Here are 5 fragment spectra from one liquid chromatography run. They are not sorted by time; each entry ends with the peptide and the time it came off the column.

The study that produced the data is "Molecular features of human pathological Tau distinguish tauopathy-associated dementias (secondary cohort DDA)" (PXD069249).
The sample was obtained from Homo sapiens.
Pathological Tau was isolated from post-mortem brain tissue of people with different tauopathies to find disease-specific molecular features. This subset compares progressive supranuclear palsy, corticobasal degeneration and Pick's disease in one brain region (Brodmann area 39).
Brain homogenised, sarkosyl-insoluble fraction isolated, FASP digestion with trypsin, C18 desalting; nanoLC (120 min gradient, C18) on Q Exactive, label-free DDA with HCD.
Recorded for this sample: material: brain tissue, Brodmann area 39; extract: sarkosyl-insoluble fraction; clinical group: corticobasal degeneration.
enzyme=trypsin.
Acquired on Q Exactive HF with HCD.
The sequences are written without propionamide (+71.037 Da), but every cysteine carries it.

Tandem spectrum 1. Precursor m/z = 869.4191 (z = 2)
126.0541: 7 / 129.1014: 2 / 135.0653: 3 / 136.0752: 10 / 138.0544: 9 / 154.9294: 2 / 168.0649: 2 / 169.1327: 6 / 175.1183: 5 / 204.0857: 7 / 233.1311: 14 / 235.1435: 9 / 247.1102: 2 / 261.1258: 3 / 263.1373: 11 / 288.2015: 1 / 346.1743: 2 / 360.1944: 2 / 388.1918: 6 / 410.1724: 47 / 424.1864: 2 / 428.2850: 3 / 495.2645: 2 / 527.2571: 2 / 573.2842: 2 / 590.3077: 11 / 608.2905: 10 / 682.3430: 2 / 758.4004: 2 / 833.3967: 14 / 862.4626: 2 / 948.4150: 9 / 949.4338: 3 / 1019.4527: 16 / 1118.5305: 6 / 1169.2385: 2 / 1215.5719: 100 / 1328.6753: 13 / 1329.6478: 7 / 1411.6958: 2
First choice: YVM(+15.99)LPVADQDQCIR, probability 99%
Labelled peaks: 175.1183 y1, 288.2015 y2, 590.3077 y4, 833.3967 y6, 948.4150 y7, 1019.4527 y8, 1118.5305 y9, 1215.5719 y10, 608.2905 y10(2+), 263.1373 b2, 410.1724 b3, 573.2842 y4-NH3, 1411.6958 y12-CH4SO, 346.1743 b3-CH4SO, 235.1435 a2, 233.1311 internal M(+15.99)L-CO, 247.1102 internal VM(+15.99), 261.1258 internal M(+15.99)L, 360.1944 internal VM(+15.99)L, 136.0752 imm(Y)
RT (min): 76.5

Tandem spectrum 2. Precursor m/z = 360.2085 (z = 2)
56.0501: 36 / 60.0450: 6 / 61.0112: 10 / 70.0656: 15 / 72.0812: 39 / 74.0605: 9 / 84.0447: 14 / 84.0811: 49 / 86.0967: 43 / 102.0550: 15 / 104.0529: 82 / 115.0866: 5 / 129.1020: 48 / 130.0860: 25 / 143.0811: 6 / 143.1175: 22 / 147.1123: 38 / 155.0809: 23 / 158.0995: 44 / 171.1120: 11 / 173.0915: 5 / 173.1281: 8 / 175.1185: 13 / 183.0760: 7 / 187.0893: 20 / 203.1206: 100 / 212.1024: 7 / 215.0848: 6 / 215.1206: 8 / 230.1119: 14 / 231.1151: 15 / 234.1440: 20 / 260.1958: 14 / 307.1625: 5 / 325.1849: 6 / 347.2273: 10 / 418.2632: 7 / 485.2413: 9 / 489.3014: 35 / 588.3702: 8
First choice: MVAASIK, probability 99%
Labelled peaks: 147.1123 y1, 260.1958 y2, 347.2273 y3, 418.2632 y4, 489.3014 y5, 588.3702 y6, 231.1151 b2, 129.1020 y1-H2O, 130.0860 y1-NH3, 203.1206 a2, 115.0866 internal AA-CO, 143.0811 internal AA, 143.1175 internal VA-CO, 171.1120 internal VA, 212.1024 internal AAS-H2O, 230.1119 internal AAS, 60.0450 imm(S), 72.0812 imm(V), 84.0811 imm(K-NH3), 86.0967 imm(L/I), 104.0529 imm(M)
RT (min): 23.3

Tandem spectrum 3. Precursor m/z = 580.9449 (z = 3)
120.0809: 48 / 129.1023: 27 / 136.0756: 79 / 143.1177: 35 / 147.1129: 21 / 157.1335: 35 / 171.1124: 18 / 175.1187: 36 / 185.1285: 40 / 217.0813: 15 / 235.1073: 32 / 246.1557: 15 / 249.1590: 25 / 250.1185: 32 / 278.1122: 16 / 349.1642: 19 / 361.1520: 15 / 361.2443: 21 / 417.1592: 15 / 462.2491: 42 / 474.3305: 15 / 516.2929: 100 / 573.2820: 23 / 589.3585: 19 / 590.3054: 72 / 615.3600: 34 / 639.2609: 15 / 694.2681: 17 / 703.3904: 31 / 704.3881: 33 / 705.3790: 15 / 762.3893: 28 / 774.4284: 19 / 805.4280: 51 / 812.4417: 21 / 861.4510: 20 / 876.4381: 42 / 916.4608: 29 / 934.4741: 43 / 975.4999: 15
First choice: NYTDEAIETDDLTIK, probability 99%
Labelled peaks: 147.1129 y1, 361.2443 y3, 474.3305 y4, 589.3585 y5, 704.3881 y6, 805.4280 y7, 934.4741 y8, 278.1122 b2, 694.2681 b6, 129.1023 y1-H2O, 916.4608 y8-H2O, 361.1520 b3-H2O, 250.1185 a2, 417.1592 internal TDEA, 136.0756 imm(Y)
RT (min): 82.5

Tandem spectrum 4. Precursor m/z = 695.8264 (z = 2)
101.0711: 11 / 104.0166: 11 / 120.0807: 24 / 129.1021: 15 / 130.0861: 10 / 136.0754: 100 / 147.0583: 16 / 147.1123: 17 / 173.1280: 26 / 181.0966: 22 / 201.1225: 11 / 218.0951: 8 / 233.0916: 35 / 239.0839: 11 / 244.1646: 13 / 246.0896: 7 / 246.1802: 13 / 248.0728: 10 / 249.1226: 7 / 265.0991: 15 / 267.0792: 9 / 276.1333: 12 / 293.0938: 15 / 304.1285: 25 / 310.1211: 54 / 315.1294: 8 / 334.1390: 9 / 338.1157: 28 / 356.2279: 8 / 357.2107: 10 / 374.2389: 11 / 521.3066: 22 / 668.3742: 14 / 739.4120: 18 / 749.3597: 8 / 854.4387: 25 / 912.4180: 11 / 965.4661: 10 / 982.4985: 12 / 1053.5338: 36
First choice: YCAQDAFFQVK, probability 99%
Labelled peaks: 147.1123 y1, 246.1802 y2, 374.2389 y3, 521.3066 y4, 668.3742 y5, 739.4120 y6, 854.4387 y7, 982.4985 y8, 1053.5338 y9, 338.1157 b2, 129.1021 y1-H2O, 130.0861 y1-NH3, 356.2279 y3-H2O, 357.2107 y3-NH3, 965.4661 y8-NH3, 310.1211 a2, 218.0951 internal CA-CO, 246.0896 internal CA, 276.1333 internal FQ, 315.1294 internal AQD, 334.1390 internal DAF, 101.0711 imm(Q), 120.0807 imm(F), 136.0754 imm(Y)
RT (min): 85.6

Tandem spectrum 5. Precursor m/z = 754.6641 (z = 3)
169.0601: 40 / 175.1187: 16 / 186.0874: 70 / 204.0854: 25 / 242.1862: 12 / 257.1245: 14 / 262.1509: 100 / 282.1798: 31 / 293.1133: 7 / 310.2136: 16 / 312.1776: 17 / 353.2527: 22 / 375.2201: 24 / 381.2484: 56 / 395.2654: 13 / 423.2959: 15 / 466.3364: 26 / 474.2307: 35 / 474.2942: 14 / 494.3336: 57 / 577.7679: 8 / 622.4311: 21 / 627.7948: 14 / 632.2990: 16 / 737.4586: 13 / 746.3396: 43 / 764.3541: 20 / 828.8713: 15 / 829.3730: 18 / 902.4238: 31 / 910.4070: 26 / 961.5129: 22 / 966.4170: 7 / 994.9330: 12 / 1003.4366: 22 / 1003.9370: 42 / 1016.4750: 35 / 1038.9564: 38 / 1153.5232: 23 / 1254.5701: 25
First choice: GQAGEYECVTHNGVNSAPDSR, probability 99%
Labelled peaks: 175.1187 y1, 262.1509 y2, 474.2307 y4, 632.2990 y6, 746.3396 y7, 902.4238 y9, 1016.4750 y10, 627.7948 y12(2+), 764.3541 y14(2+), 828.8713 y15(2+), 910.4070 y16(2+), 1003.4366 y18(2+), 1038.9564 y19(2+), 186.0874 b2, 257.1245 b3, 966.4170 y17-NH3(2+), 169.0601 b2-NH3, 293.1133 internal EY, 829.3730 y15(2+) M+1, 1003.9370 y18(2+) M+1
RT (min): 40.8